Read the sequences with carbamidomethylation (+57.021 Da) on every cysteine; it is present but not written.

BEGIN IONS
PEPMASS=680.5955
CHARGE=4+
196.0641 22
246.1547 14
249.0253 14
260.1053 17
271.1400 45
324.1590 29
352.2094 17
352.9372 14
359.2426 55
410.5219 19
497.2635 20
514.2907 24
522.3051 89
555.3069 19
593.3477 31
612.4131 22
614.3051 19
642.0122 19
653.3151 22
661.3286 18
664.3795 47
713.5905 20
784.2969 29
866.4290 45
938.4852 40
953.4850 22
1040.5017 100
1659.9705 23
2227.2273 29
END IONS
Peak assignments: 246.1547 = y2 +AR, 359.2426 = y3 +L, 522.3051 = y4 +Y, 593.3477 = y5 +A, 664.3795 = y6 +A, 866.4290 = y8 +SD, 953.4850 = y9 +S, 1040.5017 = y10 +S, 938.4852 = b9, 260.1053 = internal MQ, 271.1400 = internal VGN, 324.1590 = internal PPE, 653.3151 = internal PPETID
Best candidate: VPPETIDSVIVGNVMQSSSDAAYLAR 0.90
PTMs: none | Calculated monoisotopic mass: 2718.3534 Da | Precursor error: -0.2 ppm | From protein: 3-ketoacyl-CoA thiolase, mitochondrial (Acaa2, Q8BWT1) | Species: Mus musculus | Order not shown by the fragments: V1-V9, I10-Q16, S19-D20, A25-R26

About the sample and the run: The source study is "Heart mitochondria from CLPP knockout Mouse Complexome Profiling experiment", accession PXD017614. The sample under study is from Mus musculus. The sample: material: heart mitochondria; extract: digitonin, BN-PAGE gel slices. Peptides were produced with trypsin as the protease. The measurements were made on Q Exactive. Charge deconvolution was applied to those fragments whose charge was readable.